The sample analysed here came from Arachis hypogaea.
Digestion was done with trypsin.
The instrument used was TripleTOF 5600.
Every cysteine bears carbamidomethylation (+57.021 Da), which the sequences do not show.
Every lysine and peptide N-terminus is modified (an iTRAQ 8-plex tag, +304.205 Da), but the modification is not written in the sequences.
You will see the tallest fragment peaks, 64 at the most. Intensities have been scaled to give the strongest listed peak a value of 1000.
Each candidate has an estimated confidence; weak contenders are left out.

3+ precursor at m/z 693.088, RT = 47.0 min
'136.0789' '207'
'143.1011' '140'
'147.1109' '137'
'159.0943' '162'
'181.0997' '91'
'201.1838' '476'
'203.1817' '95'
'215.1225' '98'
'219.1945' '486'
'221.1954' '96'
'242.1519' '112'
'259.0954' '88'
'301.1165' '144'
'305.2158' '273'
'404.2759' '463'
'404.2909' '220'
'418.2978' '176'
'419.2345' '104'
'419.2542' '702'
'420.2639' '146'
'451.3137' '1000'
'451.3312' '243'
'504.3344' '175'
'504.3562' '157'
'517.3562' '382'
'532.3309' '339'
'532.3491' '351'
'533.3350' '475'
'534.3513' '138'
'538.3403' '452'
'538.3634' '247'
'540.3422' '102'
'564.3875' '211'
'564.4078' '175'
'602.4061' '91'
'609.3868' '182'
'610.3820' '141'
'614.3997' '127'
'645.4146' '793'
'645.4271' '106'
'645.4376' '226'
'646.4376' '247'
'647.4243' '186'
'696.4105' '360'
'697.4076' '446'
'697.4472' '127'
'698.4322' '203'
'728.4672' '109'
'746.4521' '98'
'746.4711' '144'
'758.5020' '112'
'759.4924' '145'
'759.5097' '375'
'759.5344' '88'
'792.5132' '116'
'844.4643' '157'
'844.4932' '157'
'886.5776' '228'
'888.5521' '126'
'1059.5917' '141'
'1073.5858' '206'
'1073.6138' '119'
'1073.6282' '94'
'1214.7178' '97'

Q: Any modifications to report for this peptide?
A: No modifications to list.

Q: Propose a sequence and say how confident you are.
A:
1. VLQTPTEIVEVLK	99%

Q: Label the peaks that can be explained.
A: b1+ 404.2759, y1+ 451.3137, b2+ 517.3562, y2+ 564.4078, b3+ 645.4271, y3-NH3+ 646.4376, b4-H2O+ 728.4672, b4+ 746.4711, y4+ 792.5132, b7+ 1073.6138

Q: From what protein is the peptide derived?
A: Protein SIEVE ELEMENT OCCLUSION B (Ahy_A02g005455, A0A445E770), residues 288 to 300.

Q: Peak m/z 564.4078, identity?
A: The peak at m/z 564.4078 is the ion y2+, which here means the last 2 residues (LK), charge 1+.